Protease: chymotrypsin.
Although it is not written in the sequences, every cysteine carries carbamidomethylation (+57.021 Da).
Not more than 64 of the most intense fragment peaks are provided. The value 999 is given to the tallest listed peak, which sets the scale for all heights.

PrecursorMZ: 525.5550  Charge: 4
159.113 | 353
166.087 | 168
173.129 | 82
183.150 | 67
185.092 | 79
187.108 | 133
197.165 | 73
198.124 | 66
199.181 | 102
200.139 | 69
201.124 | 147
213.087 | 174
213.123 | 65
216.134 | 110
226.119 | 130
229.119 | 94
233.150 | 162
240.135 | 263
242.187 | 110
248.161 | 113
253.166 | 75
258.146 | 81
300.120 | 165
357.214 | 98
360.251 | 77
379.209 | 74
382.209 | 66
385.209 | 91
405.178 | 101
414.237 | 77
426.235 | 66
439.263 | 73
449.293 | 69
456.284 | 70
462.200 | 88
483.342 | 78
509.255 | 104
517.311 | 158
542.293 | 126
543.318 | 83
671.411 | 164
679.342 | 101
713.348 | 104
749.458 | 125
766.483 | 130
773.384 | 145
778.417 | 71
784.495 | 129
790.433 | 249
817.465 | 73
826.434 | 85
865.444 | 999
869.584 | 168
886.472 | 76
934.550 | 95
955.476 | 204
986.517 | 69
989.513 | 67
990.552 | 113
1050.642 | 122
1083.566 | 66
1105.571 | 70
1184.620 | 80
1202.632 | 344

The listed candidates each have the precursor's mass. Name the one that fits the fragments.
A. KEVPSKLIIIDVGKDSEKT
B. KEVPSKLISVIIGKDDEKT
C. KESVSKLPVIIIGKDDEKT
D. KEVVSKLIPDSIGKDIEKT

Answer: D, KEVVSKLIPDSIGKDIEKT. Matched b and y ions per candidate: 3 for A, 3 for B, 2 for C and 12 for D.

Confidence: 0.99
Annotation: b2-H2O 240.135, y2 248.161, b2 258.146, internal-PDS 300.120, b3 357.214, internal-IGKD 414.237, b8²⁺ 449.293, b4 456.284, b5 543.318, b6 671.411, b7-H2O 766.483, b7 784.495, y7 790.433, y9 990.552, y10 1105.571, y11-H2O 1184.620, y11 1202.632